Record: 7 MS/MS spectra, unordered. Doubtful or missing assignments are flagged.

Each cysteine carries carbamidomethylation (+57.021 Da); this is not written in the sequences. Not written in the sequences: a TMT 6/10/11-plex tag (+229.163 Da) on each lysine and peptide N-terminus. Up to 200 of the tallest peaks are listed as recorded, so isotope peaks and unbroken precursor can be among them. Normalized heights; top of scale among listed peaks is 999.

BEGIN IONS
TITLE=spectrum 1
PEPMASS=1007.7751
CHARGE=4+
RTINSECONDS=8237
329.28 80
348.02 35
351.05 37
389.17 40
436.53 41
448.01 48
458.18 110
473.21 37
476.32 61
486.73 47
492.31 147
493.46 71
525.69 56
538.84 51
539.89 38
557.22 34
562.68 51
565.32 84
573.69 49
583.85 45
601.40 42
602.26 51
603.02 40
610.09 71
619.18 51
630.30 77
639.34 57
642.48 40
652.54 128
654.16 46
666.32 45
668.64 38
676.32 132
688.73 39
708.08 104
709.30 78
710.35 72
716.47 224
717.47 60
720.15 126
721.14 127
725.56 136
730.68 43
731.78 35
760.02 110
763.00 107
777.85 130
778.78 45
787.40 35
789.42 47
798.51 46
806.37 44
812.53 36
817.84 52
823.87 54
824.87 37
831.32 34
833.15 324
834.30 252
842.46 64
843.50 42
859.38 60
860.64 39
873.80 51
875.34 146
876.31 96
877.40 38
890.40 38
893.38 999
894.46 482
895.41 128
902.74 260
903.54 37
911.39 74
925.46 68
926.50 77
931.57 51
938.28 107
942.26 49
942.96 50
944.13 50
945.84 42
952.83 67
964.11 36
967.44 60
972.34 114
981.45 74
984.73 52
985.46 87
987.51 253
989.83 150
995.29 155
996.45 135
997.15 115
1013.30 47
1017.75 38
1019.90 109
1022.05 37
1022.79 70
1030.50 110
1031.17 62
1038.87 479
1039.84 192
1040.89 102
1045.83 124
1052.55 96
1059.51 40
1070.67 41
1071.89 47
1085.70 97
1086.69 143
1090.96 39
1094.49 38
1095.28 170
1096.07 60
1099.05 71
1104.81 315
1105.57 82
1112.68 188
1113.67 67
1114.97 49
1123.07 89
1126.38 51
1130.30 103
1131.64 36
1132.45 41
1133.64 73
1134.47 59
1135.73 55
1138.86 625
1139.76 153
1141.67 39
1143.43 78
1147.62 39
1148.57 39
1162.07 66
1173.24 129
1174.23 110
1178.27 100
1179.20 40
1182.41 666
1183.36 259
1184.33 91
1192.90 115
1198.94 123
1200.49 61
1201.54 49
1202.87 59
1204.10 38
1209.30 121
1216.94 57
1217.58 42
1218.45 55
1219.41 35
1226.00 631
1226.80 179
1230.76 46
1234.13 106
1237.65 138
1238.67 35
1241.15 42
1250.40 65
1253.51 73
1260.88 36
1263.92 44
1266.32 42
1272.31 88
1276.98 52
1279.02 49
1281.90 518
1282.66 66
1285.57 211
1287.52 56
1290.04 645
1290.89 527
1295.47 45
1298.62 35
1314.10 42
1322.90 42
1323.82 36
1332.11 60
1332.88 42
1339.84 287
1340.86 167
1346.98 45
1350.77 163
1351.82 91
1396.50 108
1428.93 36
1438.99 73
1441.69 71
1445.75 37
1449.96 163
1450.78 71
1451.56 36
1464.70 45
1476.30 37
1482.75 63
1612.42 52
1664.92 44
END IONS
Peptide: VYCGPSPSCLVQSSSLSNAHIDYTTKPAIIFR at M+1 (confidence 60%); alternatively VYCGPSPSCLVQSSSLSN(deam)AHIDYTTKPAIIFR (confidence 20%)
The extra dalton could be deamidation or an isotope peak.
Fragment matches for the first candidate: 716.47 -> y_6+, 1438.99 -> y_10+, 720.15 -> y_10++, 902.74 -> y_13++, 938.28 -> y_14++, 995.29 -> y_15++, 1038.87 -> y_16++, 1095.28 -> y_17++, 1138.86 -> y_18++, 1182.41 -> y_19++, 1226.00 -> y_20++, 1290.04 -> y_21++, 1045.83 -> y_26+++, 329.28 -> b_1+, 492.31 -> b_2+, 652.54 -> b_3+, 806.37 -> b_5+, 1350.77 -> b_10+, 1449.96 -> b_11+, 1664.92 -> b_13+, 833.15 -> b_13++, 1112.68 -> b_19++, 1104.81 -> b_26+++, 893.38 -> b_6+ or y_22+++, 1237.65 -> b_9+ or b_21++, 717.47 -> y_6+ isotope, 1351.82 -> b_10+ isotope, 1450.78 -> b_11+ isotope

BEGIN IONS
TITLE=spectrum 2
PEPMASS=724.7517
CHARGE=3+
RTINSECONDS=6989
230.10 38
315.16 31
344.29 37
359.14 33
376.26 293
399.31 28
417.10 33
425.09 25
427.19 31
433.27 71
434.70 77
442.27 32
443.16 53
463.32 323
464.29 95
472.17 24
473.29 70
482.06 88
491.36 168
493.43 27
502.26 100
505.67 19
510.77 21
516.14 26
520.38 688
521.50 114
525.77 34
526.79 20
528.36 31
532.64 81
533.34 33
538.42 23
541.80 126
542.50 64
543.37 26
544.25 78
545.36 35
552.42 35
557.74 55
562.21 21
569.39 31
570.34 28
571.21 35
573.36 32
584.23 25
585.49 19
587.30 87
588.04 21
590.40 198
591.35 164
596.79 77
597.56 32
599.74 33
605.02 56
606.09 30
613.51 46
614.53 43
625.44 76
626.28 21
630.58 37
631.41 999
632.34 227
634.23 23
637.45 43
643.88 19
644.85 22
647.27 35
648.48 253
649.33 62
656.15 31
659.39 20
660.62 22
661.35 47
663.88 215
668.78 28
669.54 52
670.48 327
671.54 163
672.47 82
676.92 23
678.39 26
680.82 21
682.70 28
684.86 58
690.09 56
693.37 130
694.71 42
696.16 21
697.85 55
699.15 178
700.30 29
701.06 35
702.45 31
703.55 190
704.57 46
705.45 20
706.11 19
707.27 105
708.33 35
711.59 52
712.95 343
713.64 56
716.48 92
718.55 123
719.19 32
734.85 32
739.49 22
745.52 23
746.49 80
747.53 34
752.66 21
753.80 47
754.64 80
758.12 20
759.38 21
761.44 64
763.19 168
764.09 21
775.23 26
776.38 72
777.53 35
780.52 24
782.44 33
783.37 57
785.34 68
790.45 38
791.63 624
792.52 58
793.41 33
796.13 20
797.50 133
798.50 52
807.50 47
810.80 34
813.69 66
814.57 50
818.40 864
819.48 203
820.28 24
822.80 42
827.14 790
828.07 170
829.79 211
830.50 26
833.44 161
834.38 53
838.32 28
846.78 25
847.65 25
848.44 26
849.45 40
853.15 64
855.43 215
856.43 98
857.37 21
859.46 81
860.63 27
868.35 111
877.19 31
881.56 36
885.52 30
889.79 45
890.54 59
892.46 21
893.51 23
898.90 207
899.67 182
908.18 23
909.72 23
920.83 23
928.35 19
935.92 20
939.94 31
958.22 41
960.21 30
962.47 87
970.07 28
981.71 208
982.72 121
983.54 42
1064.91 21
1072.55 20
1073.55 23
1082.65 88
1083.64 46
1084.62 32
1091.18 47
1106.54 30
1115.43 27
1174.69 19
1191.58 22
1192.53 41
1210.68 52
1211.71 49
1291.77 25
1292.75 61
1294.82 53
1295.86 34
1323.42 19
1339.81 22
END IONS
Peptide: LVQVQALTQEGQGAGSK (confidence 99%)
Fragment matches: 376.26 -> y_1+, 463.32 -> y_2+, 520.38 -> y_3+, 591.35 -> y_4+, 648.48 -> y_5+, 833.44 -> y_7+, 962.47 -> y_8+, 482.06 -> y_8++, 442.27 -> b_2+, 669.54 -> b_4+, 797.50 -> b_5+, 981.71 -> b_7+, 491.36 -> b_7++, 1082.65 -> b_8+, 541.80 -> b_8++, 1210.68 -> b_9+, 1339.81 -> b_10+, 670.48 -> b_10++, 699.15 -> b_11++, 763.19 -> b_12++, 791.63 -> b_13++, 827.14 -> b_14++, 855.43 -> b_15++, 898.90 -> b_16++, 631.41 -> y_5-NH3+, 587.30 -> y_10-H2O++, 464.29 -> y_2+ isotope, 521.50 -> y_3+ isotope, 632.34 -> y_5-NH3+ isotope, 649.33 -> y_5+ isotope, 798.50 -> b_5+ isotope, 834.38 -> y_7+ isotope, 982.72 -> b_7+ isotope, 1083.64 -> b_8+ isotope, 1211.71 -> b_9+ isotope

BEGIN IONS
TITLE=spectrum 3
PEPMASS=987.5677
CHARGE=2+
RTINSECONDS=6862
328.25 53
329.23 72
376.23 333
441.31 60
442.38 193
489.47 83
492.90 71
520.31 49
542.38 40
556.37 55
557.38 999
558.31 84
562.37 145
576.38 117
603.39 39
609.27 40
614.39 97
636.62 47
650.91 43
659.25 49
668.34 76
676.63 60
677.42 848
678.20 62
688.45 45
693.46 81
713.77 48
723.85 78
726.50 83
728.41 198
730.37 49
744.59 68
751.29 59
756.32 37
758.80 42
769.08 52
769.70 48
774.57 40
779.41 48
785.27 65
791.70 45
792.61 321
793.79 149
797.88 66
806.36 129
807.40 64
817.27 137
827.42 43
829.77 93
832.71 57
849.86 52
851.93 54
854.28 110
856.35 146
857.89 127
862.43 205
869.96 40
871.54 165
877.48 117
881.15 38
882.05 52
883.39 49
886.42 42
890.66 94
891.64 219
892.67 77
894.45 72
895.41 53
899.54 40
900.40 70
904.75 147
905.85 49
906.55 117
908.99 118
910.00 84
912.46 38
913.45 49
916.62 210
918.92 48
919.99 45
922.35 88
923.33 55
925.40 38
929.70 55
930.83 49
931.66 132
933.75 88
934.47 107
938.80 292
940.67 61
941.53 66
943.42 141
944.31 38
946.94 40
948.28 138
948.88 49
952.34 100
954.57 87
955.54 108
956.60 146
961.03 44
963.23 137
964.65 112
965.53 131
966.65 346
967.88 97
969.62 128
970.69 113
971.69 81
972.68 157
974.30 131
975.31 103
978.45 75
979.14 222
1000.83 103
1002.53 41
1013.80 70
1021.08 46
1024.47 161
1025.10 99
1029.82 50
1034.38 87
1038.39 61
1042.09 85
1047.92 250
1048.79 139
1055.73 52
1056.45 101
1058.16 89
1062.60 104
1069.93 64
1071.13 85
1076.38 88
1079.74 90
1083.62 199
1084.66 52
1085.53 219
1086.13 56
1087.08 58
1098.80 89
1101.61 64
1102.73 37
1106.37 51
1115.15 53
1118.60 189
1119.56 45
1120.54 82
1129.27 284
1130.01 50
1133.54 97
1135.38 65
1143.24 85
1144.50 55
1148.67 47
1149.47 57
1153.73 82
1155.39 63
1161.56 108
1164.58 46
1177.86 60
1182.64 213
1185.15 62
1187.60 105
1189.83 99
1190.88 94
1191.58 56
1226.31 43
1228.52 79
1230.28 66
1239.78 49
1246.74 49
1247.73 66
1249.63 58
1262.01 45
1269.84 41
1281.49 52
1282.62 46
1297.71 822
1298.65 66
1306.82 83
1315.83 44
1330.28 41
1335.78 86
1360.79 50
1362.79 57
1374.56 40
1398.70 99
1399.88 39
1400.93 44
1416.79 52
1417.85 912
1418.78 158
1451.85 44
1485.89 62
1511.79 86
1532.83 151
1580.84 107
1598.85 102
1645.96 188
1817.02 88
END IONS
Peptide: VLN(deam)GNQQVVDTSLK (confidence 98%)
Fragment matches: 376.23 -> y_1+, 489.47 -> y_2+, 576.38 -> y_3+, 677.42 -> y_4+, 792.61 -> y_5+, 891.64 -> y_6+, 1118.60 -> y_8+, 1246.74 -> y_9+, 1360.79 -> y_10+, 1417.85 -> y_11+, 1532.83 -> y_12+, 1645.96 -> y_13+, 329.23 -> b_1+, 442.38 -> b_2+, 557.38 -> b_3+, 614.39 -> b_4+, 728.41 -> b_5+, 856.35 -> b_6+, 1083.62 -> b_8+, 1182.64 -> b_9+, 1297.71 -> b_10+, 1398.70 -> b_11+, 1485.89 -> b_12+, 1598.85 -> b_13+, 774.57 -> y_5-H2O+, 1101.61 -> y_8-NH3+, 966.65 -> b_7-H2O+, 1164.58 -> b_9-H2O+, 1580.84 -> b_13-H2O+, 558.31 -> b_3+ isotope, 793.79 -> y_5+ isotope, 892.67 -> y_6+ isotope, 1084.66 -> b_8+ isotope, 1102.73 -> y_8-NH3+ isotope, 1119.56 -> y_8+ isotope, 1298.65 -> b_10+ isotope, 1418.78 -> y_11+ isotope

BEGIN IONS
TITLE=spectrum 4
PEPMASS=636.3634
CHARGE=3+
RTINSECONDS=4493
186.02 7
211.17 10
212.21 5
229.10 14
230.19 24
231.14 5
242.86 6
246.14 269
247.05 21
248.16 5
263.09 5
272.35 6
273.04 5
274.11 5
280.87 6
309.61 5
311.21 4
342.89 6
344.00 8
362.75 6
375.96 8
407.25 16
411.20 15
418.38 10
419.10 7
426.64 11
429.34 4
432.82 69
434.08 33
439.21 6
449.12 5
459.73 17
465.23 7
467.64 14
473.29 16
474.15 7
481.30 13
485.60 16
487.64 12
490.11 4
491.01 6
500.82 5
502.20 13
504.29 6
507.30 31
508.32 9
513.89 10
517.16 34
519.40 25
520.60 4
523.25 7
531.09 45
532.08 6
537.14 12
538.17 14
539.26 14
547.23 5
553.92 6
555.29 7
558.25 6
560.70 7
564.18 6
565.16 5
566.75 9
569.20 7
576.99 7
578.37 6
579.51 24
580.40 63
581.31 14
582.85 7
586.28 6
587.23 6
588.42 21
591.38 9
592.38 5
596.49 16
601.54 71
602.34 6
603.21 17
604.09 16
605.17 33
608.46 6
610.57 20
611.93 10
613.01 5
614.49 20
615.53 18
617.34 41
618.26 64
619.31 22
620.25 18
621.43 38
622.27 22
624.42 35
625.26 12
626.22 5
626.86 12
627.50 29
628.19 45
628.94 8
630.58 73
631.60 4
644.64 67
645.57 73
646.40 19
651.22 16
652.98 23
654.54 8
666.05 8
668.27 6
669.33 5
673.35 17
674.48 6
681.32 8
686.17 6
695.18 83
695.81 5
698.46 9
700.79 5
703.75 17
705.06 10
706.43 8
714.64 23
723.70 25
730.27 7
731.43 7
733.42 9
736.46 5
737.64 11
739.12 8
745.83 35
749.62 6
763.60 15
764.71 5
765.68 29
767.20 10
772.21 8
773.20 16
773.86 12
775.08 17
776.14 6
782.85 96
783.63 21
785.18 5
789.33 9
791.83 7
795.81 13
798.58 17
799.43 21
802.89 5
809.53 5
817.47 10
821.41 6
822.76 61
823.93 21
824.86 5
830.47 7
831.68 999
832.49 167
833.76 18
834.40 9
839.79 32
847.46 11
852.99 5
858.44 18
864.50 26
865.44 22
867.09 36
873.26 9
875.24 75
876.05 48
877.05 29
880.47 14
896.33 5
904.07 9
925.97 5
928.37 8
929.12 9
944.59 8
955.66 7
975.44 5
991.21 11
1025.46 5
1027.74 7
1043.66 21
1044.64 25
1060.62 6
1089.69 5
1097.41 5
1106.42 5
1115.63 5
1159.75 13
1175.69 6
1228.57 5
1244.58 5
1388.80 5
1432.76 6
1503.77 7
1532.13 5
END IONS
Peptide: NYKPVVQTTGN(deam)AR (confidence 99%)
Fragment matches: 246.14 -> y_2+, 519.40 -> y_5+, 782.85 -> y_12++, 507.30 -> b_2+, 864.50 -> b_3+, 432.82 -> b_3++, 580.40 -> b_6++, 644.64 -> b_7++, 695.18 -> b_8++, 831.68 -> b_11++, 867.09 -> b_12++, 630.58 -> precursor-H2O+++, 508.32 -> b_2+ isotope

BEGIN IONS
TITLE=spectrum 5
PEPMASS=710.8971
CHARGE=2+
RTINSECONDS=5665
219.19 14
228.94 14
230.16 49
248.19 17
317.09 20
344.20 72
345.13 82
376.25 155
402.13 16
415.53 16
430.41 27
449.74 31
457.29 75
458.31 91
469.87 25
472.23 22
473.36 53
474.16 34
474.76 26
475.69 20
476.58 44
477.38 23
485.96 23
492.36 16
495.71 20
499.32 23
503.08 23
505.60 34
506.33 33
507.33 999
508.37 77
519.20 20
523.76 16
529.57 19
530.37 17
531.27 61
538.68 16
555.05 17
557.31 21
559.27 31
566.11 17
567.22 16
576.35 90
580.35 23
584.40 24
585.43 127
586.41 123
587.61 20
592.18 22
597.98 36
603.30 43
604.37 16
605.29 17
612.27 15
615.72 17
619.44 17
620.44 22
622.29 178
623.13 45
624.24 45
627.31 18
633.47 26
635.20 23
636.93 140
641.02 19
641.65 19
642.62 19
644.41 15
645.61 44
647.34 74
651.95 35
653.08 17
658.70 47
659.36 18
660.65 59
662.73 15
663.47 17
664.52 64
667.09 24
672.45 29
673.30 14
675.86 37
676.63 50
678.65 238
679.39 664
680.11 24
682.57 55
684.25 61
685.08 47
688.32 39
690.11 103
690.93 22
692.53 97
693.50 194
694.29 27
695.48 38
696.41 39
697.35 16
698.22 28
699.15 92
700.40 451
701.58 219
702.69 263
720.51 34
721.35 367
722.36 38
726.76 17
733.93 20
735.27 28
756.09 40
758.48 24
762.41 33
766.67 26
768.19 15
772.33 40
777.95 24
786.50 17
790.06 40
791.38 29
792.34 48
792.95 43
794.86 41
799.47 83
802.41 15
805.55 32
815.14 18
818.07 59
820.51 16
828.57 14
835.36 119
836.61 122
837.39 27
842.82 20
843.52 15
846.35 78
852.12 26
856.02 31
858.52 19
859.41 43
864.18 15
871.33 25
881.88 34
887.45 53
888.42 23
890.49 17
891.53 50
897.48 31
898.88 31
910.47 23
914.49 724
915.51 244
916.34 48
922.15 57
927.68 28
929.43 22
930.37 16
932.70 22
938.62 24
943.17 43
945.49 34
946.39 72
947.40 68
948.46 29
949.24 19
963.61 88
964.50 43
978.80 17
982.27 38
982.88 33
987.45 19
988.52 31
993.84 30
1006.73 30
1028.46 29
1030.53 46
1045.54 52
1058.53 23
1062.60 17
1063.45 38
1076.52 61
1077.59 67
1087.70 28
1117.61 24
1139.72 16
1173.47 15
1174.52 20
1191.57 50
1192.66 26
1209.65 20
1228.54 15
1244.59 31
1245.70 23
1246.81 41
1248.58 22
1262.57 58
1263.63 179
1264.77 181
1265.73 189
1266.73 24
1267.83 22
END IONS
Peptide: NLQN(deam)VDMK (confidence 90%); alternatively N(deam)LQNVDMK (confidence 5%)
The peaks do not settle the modification site.
Fragment matches for the first candidate: 376.25 -> y_1+, 507.33 -> y_2+, 622.29 -> y_3+, 721.35 -> y_4+, 836.61 -> y_5+, 1077.59 -> y_7+, 344.20 -> b_1+, 457.29 -> b_2+, 585.43 -> b_3+, 700.40 -> b_4+, 799.47 -> b_5+, 914.49 -> b_6+, 1045.54 -> b_7+, 897.48 -> b_6-NH3+, 1028.46 -> b_7-NH3+, 702.69 -> precursor-NH3++, 508.37 -> y_2+ isotope, 623.13 -> y_3+ isotope, 701.58 -> b_4+ isotope, 722.36 -> y_4+ isotope, 915.51 -> b_6+ isotope

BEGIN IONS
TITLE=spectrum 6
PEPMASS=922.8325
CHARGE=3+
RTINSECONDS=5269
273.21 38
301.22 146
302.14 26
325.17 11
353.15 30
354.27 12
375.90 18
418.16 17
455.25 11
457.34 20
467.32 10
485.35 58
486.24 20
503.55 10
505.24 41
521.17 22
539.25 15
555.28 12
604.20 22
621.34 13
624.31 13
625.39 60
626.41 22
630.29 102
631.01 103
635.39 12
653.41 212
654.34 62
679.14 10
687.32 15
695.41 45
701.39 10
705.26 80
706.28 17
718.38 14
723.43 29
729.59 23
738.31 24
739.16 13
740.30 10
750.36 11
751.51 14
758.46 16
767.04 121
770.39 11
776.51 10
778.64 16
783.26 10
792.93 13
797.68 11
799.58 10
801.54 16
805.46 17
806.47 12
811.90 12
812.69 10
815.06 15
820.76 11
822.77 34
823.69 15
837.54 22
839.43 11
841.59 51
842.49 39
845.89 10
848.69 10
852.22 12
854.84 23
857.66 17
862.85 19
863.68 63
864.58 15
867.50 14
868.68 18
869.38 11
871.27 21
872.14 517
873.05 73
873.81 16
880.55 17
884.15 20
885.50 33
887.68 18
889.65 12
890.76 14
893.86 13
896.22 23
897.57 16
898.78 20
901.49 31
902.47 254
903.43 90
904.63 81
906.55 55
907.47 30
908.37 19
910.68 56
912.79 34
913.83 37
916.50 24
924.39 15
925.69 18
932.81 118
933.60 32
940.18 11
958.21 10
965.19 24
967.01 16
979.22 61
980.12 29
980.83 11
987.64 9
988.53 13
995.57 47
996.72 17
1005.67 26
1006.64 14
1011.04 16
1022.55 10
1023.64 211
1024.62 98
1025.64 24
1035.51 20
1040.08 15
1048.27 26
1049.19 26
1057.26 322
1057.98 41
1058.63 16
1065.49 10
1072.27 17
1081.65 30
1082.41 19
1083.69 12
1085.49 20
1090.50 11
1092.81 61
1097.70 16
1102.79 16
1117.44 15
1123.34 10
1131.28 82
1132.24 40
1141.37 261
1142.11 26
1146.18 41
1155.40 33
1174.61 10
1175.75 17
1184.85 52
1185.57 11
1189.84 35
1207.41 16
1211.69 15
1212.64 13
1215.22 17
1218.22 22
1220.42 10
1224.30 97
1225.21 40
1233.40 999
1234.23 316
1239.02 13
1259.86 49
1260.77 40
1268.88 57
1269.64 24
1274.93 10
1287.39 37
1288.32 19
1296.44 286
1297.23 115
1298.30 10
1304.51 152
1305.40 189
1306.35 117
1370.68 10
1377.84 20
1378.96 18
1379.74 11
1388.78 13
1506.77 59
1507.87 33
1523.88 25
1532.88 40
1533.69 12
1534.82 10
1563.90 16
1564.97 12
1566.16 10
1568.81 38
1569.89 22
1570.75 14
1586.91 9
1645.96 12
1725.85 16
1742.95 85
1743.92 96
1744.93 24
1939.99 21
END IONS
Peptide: APSPAPSSVPLGSEKPSNVSQDR at M+1 (confidence 99%)
Fragment matches: 505.24 -> y_4+, 902.47 -> y_8+, 1259.86 -> y_9+, 630.29 -> y_9++, 1532.88 -> y_12+, 767.04 -> y_12++, 1742.95 -> y_14+, 872.14 -> y_14++, 965.19 -> y_16++, 1057.26 -> y_18++, 1141.37 -> y_20++, 1184.85 -> y_21++, 1233.40 -> y_22++, 301.22 -> b_1+, 485.35 -> b_3+, 653.41 -> b_5+, 837.54 -> b_7+, 1023.64 -> b_9+, 1377.84 -> b_13+, 1506.77 -> b_14+, 932.81 -> b_15++, 1081.65 -> b_18++, 1131.28 -> b_19++, 1296.44 -> b_22++, 885.50 -> y_8-NH3+, 1224.30 -> y_22-H2O++, 906.55 -> b_8-H2O+, 1005.67 -> b_9-H2O+, 457.34 -> a_3+, 625.39 -> a_5+, 995.57 -> a_9+, 486.24 -> b_3+ isotope, 654.34 -> b_5+ isotope, 903.43 -> y_8+ isotope, 907.47 -> b_8-H2O+ isotope, 1006.64 -> b_9-H2O+ isotope, 1260.77 -> y_9+ isotope, 1378.96 -> b_13+ isotope, 1507.87 -> b_14+ isotope, 1533.69 -> y_12+ isotope, 1743.92 -> y_14+ isotope

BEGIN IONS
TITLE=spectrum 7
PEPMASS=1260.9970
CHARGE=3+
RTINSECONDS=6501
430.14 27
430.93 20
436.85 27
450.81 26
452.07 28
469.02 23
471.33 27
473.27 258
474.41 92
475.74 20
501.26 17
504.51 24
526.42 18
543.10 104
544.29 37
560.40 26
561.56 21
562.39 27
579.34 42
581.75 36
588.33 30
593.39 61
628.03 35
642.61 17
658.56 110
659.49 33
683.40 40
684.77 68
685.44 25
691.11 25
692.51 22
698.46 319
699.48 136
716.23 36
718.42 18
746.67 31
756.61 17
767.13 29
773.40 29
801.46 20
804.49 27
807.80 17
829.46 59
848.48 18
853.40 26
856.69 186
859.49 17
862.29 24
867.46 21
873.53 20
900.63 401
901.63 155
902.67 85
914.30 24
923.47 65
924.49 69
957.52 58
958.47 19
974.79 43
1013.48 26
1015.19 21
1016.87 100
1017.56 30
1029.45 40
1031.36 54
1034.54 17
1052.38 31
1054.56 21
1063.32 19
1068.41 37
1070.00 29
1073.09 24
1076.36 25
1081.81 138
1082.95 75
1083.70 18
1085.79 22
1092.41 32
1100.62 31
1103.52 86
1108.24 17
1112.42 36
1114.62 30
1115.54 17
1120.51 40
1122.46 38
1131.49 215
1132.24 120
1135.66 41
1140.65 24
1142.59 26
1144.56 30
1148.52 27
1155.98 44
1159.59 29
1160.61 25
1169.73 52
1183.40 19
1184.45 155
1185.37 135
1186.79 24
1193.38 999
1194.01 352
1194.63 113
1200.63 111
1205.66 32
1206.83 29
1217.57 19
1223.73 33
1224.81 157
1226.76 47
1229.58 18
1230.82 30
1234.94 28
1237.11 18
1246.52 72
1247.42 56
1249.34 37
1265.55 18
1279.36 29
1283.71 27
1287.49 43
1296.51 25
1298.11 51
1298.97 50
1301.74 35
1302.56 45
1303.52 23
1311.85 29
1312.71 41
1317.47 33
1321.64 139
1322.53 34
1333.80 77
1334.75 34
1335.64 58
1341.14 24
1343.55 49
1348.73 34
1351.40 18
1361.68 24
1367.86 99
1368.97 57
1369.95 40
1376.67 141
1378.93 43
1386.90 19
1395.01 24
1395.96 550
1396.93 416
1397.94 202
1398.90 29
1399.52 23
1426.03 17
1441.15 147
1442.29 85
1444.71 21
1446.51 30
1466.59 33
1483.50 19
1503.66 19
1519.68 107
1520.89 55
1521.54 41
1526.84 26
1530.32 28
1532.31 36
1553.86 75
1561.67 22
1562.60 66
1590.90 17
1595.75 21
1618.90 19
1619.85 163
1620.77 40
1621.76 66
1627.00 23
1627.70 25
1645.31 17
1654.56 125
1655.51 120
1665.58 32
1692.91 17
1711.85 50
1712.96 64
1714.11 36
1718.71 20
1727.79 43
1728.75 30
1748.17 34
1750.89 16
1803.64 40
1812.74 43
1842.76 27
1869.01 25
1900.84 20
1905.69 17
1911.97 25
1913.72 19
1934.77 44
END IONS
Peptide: SILKPSTPIPPQEGEEVGESSEEQDNAPK at M+1 (confidence 40%); alternatively SILKPSTPIPPQ(deam)EGEEVGESSEEQDNAPK (confidence 20%); alternatively SILKPSTPIPPQEGEEVGESSEEQDN(deam)APK (confidence 15%); alternatively SILKPSTPIPPQEGEEVGESSEEQ(deam)DNAPK (confidence 5%)
Fragment matches for the first candidate: 473.27 -> y_2+, 658.56 -> y_4+, 773.40 -> y_5+, 1246.52 -> y_9+, 1519.68 -> y_12+, 1193.38 -> y_20++, 1441.15 -> y_25++, 900.63 -> b_4+, 543.10 -> b_6++, 1395.96 -> b_9+, 698.46 -> b_9++, 1016.87 -> b_15++, 1081.81 -> b_16++, 1131.49 -> b_17++, 1654.56 -> b_27++, 1367.86 -> a_9+, 1184.45 -> y_20-H2O++ or y_20-NH3++, 474.41 -> y_2+ isotope, 659.49 -> y_4+ isotope, 1247.42 -> y_9+ isotope, 1396.93 -> b_9+ isotope

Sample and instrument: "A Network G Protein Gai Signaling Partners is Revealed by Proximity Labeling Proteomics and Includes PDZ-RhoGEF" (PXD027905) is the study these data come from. Taxonomy: Homo sapiens. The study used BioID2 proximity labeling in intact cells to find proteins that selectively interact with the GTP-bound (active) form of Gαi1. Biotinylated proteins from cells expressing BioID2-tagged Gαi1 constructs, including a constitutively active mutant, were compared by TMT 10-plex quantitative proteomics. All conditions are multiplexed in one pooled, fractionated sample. Digestion of the proteins employed trypsin. MS instrument: Orbitrap Fusion | fragmentation: CID. Low-resolution MS/MS; allow 0.5 m/z on fragment masses.